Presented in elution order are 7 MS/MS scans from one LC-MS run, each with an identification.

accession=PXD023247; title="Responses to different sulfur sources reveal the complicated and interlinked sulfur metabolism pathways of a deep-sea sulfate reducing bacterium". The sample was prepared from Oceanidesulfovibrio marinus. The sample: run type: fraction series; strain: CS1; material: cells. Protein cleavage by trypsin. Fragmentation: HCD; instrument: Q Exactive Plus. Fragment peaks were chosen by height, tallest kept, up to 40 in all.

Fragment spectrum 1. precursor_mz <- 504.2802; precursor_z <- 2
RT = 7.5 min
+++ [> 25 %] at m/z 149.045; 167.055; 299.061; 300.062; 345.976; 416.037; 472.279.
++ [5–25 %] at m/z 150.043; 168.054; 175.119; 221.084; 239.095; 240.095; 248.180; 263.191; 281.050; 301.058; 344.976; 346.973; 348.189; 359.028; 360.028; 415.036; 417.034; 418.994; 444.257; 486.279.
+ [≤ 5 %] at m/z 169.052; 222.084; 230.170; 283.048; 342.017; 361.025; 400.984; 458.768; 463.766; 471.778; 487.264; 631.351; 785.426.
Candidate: [+229.1629]-M[+15.9949]AVATNR
Certainty: good, 90%
Precursor error: +2.6 ppm
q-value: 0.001
Source protein: phosphoglycolate phosphatase (DQK91_12025, A0A6P1ZIB3)
Species: Oceanidesulfovibrio marinus
Assignments:
- 175.119: y1
- 631.351: y6
- 472.279: precursor-CH4SO^2+
- 230.170: intact tag

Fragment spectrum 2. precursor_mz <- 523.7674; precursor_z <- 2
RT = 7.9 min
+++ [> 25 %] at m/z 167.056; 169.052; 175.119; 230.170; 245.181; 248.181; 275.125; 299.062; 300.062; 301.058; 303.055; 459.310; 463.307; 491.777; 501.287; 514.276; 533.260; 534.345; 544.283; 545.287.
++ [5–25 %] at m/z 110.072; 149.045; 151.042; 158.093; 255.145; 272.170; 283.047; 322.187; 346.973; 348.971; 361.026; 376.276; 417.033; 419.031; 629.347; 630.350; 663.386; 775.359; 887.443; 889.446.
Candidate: [+229.1629]-GMDQNPR
Certainty: good, 90%
Precursor error: +2.4 ppm
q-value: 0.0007
Assignments:
- 175.119: y1
- 272.170: y2
- 514.276: y4
- 533.260: b3
- 775.359: b5
- 158.093: y1-NH3
- 255.145: y2-NH3
- 230.170: intact tag

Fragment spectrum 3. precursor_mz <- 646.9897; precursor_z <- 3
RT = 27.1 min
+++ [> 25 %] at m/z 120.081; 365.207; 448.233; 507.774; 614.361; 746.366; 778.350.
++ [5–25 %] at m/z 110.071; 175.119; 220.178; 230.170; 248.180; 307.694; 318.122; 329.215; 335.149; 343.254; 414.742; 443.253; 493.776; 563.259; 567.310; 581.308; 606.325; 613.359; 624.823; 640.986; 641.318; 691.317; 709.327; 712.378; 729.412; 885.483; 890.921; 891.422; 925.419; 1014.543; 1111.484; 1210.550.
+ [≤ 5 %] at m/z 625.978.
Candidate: [+229.1629]-RVEDVGEFSQDIC[+57.0215]R
Certainty: firm, 99%
Precursor error: +0.2 ppm
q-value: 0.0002
Source protein: NADH-quinone oxidoreductase subunit D (nuoD, A0ABX6NP24)
Species: Oceanidesulfovibrio marinus
Assignments:
- 175.119: y1
- 335.149: y2
- 448.233: y3
- 563.259: y4
- 691.317: y5
- 778.350: y6
- 925.419: y7
- 1111.484: y9
- 1210.550: y10
- 307.694: b3^2+
- 729.412: b4
- 365.207: b4^2+
- 414.742: b5^2+
- 443.253: b6^2+
- 1014.543: b7
- 507.774: b7^2+
- 581.308: b8^2+
- 624.823: b9^2+
- 746.366: b11^2+
- 318.122: y2-NH3
- 712.378: b4-NH3
- 640.986: precursor-H2O^3+
- 641.318: precursor-NH3^3+
- 120.081: immonium F
- 230.170: intact tag

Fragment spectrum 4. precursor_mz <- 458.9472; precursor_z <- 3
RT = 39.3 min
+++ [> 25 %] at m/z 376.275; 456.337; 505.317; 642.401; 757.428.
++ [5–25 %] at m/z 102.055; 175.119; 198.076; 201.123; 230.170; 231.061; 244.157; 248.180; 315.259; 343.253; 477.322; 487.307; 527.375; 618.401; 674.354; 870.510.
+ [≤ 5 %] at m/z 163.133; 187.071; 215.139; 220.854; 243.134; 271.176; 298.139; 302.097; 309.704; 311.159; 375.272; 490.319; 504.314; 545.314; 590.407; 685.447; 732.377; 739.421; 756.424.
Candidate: [+229.1629]-ILADDLEK[+229.1629]
Certainty: firm, 99%
Precursor error: +1.9 ppm
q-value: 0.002
Source protein: Outer membrane protein assembly factor BamA (bamA, A0A6P1ZCM2)
Species: Oceanidesulfovibrio marinus
Assignments:
- 376.275: y1
- 505.317: y2
- 618.401: y3
- 309.704: y3^2+
- 343.253: b1
- 456.337: b2
- 527.375: b3
- 642.401: b4
- 757.428: b5
- 870.510: b6
- 487.307: y2-H2O
- 244.157: y2-H2O^2+
- 739.421: b5-H2O
- 315.259: a1
- 187.071: internal-AD
- 215.139: internal-LE-CO
- 231.061: internal-DD
- 243.134: internal-LE
- 302.097: internal-ADD
- 102.055: immonium E
- 230.170: intact tag

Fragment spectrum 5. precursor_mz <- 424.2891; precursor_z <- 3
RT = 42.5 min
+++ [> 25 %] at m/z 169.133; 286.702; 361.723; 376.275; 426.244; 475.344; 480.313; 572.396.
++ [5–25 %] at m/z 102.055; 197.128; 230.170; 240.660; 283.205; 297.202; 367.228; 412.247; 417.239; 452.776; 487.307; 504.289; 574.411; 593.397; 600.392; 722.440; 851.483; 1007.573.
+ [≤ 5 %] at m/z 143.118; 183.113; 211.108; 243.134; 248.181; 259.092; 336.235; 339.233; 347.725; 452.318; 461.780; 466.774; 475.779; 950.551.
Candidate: [+229.1629]-ISGLPVVK[+229.1629]
Certainty: firm, 99%
Precursor error: +2.3 ppm
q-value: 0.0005
Source protein: Inosine-5'-monophosphate dehydrogenase (guaB, A0A6P1ZEJ9)
Species: Oceanidesulfovibrio marinus
Assignments:
- 376.275: y1
- 475.344: y2
- 574.411: y3
- 336.235: y4^2+
- 487.307: b3
- 600.392: b4
- 572.396: a4
- 230.170: intact tag

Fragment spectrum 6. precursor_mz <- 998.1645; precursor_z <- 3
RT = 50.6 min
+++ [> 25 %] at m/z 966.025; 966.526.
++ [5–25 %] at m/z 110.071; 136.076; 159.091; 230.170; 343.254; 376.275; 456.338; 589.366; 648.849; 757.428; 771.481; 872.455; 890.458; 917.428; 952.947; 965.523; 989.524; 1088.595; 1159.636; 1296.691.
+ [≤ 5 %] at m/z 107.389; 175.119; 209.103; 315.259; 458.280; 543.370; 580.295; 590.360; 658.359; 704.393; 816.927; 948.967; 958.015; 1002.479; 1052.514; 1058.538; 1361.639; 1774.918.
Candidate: [+229.1629]-LDEAVDWTSDATYHAVVADDSTLIR
Certainty: firm, 99%
Precursor error: +1.7 ppm
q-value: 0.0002
Assignments:
- 175.119: y1
- 589.366: y5
- 704.393: y6
- 890.458: y8
- 989.524: y9
- 1088.595: y10
- 1159.636: y11
- 1296.691: y12
- 648.849: y12^2+
- 343.254: b1
- 458.280: b2
- 658.359: b4
- 757.428: b5
- 872.455: b6
- 1058.538: b7
- 1361.639: b10
- 917.428: b14^2+
- 952.947: b15^2+
- 1002.479: b16^2+
- 315.259: a1
- 209.103: internal-HA
- 110.071: immonium H
- 136.076: immonium Y
- 159.091: immonium W
- 230.170: intact tag

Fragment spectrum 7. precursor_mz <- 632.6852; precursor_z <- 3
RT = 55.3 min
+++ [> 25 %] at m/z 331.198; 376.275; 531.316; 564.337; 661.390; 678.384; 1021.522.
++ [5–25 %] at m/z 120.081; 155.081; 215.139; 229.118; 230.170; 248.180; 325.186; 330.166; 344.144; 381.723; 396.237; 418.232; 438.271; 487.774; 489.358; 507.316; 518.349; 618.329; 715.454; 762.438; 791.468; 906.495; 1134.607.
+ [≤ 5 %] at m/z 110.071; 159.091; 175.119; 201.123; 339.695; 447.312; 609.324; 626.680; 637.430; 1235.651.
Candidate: [+229.1629]-GMIFIDDLTPGMK[+229.1629]
Certainty: firm, 99%
Precursor error: +1.9 ppm
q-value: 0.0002
Assignments:
- 376.275: y1
- 507.316: y2
- 564.337: y3
- 661.390: y4
- 331.198: y4^2+
- 762.438: y5
- 381.723: y5^2+
- 418.232: b2
- 531.316: b3
- 678.384: b4
- 791.468: b5
- 906.495: b6
- 1021.522: b7
- 1134.607: b8
- 1235.651: b9
- 626.680: precursor-H2O^3+
- 155.081: internal-PG
- 201.123: internal-ID-CO
- 215.139: internal-LT
- 229.118: internal-ID
- 330.166: internal-DLT
- 344.144: internal-IDD
- 120.081: immonium F
- 230.170: intact tag